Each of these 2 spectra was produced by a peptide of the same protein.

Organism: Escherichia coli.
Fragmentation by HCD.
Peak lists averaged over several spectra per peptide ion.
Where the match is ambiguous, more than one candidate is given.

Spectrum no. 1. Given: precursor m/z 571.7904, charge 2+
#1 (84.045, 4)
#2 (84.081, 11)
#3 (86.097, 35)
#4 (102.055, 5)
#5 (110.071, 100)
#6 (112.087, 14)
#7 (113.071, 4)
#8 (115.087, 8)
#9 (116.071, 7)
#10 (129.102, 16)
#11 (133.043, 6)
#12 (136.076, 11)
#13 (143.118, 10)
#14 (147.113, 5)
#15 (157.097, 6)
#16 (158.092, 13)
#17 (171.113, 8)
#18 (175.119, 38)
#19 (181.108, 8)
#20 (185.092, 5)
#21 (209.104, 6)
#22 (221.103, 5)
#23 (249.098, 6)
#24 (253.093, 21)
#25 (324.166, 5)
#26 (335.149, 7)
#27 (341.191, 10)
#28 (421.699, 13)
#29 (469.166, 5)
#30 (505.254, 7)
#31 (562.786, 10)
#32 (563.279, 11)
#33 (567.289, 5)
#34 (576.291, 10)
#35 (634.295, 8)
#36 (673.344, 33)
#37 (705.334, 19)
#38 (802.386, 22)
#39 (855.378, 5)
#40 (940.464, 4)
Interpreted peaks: 175.119 -> y1; 505.254 -> y4; 576.291 -> y5; 705.334 -> y6; 802.386 -> y7; 185.092 -> b2; 341.191 -> b3; 567.289 -> b5; 855.378 -> b8; 158.092 -> y1-NH3; 324.166 -> b3-NH3; 157.097 -> a2; 562.786 -> precursor-H2O 2+; 563.279 -> precursor-NH3 2+; 84.045 -> E-H2O immonium; 86.097 -> L/I immonium; 102.055 -> E immonium; 112.087 -> R-NH3 immonium; 133.043 -> C(cam) immonium
Top candidate: PSRPEAC[Carbamidomethyl]GLR [firm]

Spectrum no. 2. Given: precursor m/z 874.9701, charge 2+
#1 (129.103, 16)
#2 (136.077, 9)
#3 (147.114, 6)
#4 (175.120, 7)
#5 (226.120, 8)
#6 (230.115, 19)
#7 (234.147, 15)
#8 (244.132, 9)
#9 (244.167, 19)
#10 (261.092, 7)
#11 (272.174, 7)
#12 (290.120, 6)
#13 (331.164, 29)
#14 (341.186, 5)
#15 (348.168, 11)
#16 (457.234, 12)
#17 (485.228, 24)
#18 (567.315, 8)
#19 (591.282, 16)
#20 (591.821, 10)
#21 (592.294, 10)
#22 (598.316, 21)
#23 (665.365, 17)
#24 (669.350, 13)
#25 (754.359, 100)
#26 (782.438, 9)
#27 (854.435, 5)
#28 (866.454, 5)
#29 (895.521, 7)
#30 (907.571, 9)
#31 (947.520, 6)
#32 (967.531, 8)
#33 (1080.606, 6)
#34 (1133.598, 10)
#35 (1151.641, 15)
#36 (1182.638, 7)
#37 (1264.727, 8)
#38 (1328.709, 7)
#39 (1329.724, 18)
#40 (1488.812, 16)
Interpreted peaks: 147.114 -> y1; 234.147 -> y2; 567.315 -> y5; 854.435 -> y8; 967.531 -> y9; 1080.606 -> y10; 1151.641 -> y11; 1264.727 -> y12; 348.168 -> b3; 485.228 -> b4; 598.316 -> b5; 669.350 -> b6; 782.438 -> b7; 895.521 -> b8; 1182.638 -> b11; 591.821 -> b11 2+; 129.103 -> y1-H2O; 457.234 -> a4; 866.454 -> precursor-NH3 2+; 136.077 -> Y immonium
Top candidate: Q[Gln->pyro-Glu]VHHIAIIATDYAVSK [firm]

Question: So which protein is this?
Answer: Uncharacterized protein YaeR (yaeR, P52096).

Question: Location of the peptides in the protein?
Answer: QVHHIAIIATDYAVSK (6-21), PSRPEACGLR (68-77).

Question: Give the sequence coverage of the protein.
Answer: A total of 26 of 129 residues (20%).